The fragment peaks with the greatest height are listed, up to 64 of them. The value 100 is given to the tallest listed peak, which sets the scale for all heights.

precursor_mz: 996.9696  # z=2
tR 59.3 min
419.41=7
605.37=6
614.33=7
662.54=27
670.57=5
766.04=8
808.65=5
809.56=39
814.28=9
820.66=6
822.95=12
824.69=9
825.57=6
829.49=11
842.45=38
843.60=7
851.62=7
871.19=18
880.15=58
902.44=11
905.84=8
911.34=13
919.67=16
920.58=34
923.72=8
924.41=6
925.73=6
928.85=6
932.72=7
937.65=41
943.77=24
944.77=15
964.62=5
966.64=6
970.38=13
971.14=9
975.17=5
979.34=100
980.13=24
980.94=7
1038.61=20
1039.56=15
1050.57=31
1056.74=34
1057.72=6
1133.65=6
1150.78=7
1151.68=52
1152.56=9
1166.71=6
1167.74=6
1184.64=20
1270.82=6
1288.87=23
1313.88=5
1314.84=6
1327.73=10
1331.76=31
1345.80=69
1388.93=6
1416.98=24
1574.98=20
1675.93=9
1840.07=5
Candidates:
1. FSGGNNAGHTIQFGGETYK[+8.0142], probability 0.99
Elemental formula: C81[13C]6H125N23[15N]2O29 | Calculated mass: 1991.9217 Da | Mass error: +1.5 ppm | From protein: Adenylosuccinate synthetase (purA, P65884) | Taxon: Staphylococcus aureus
Peak assignments: 419.41 = y3; 605.37 = y5; 662.54 = y6; 766.04 = y14^2+; 809.56 = y7; 814.28 = y15-18^2+; 822.95 = y15^2+; 824.69 = b9-18; 842.45 = b9; 843.60 = b9 isotope; 851.62 = y16^2+; 871.19 = y17-18^2+; 880.15 = y17^2+; 919.67 = y8-18; 923.72 = y18^2+; 925.73 = b10-18; 937.65 = y8; 943.77 = b10; 944.77 = b10 isotope; 1038.61 = b11-18; 1039.56 = b11-18 isotope; 1050.57 = y9; 1056.74 = b11; 1057.72 = b11 isotope; 1133.65 = y10-18; 1151.68 = y10; 1152.56 = y10 isotope; 1166.71 = b12-18; 1184.64 = b12; 1270.82 = y11-18; 1288.87 = y11; 1313.88 = b13-18; 1314.84 = b13-17; 1327.73 = y12-18; 1331.76 = b13; 1345.80 = y12; 1388.93 = b14; 1416.98 = y13; 1574.98 = b16; 1675.93 = b17

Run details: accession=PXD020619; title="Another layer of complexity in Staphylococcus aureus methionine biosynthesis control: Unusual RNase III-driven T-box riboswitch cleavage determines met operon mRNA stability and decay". The sample comes from Staphylococcus aureus subsp. aureus str. Newman. The peptides result from digestion with trypsin. The technique used to fragment the peptides was CID. Expect fragment mass errors of up to 0.5 m/z.